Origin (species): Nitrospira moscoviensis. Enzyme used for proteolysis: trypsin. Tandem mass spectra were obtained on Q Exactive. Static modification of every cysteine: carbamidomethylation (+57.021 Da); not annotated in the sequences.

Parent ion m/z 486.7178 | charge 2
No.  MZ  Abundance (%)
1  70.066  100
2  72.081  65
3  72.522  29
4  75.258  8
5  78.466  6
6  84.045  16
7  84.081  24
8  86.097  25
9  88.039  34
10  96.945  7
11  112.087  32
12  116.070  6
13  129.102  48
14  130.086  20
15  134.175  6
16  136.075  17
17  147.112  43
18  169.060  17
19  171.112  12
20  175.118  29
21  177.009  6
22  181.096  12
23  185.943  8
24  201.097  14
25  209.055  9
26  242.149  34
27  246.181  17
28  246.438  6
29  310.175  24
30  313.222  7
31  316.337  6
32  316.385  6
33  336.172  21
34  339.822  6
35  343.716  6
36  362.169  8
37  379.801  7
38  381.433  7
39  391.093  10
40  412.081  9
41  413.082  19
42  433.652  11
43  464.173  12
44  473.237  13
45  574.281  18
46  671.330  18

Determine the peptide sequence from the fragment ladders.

The precursor at m/z 486.7178 with charge 2+ has a neutral mass of 971.421 Da.

y series read C-terminus first; origin at water plus a proton (19.018):
y1 147.112: +128.094 = K
y2 310.175: +163.063 = Y
y3 473.237: +163.062 = Y
y4 574.281: +101.044 = T
y5 671.330: +97.049 = P
Whole peptide (MH+) minus the last y ion: 301.10 = a gap that may be D + W (this step gives no order)

These steps get as far as [301.10 Da]PTYYK, leaving the gaps open.

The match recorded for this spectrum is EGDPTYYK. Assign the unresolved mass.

Gap 301.10 -> EGD (301.091)
The peptide's calculated mass is 971.424 Da.

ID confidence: 0.99
Assignments: imm. P = 70.066; imm. E-H2O = 84.045; imm. K-NH3 = 84.081; imm. D = 88.039; y1-H2O = 129.102; y1-NH3 = 130.086; imm. Y = 136.075; y1 = 147.112; b2-H2O = 169.060; y2 = 310.175; y5++ = 336.172; int(PTY) = 362.169; y3 = 473.237; y4 = 574.281; y5 = 671.330